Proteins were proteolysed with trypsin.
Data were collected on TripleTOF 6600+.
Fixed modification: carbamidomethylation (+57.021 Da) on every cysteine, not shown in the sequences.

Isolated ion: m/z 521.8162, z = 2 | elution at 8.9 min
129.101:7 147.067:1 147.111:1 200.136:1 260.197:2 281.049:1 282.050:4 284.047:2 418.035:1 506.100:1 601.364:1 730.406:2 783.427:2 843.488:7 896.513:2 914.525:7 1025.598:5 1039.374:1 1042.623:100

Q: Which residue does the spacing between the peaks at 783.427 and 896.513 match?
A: A gap of 113.086 fits leucine or isoleucine (L/I), residue mass 113.084.

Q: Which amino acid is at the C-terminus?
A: It is lysine (K).

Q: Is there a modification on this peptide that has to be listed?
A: None.

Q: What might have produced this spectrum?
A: KALEQVNLK
Match confidence: 99%

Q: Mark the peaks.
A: y1-H2O+ at 129.101, y1+ at 147.111, b2+ at 200.136, y2+ at 260.197, y5+ at 601.364, y6+ at 730.406, b7+ at 783.427, y7+ at 843.488, b8+ at 896.513, y8+ at 914.525, prec+ at 1042.623

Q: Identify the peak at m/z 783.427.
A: The peak at m/z 783.427 is the ion b7+, which here means the first 7 residues (KALEQVN), charge 1+.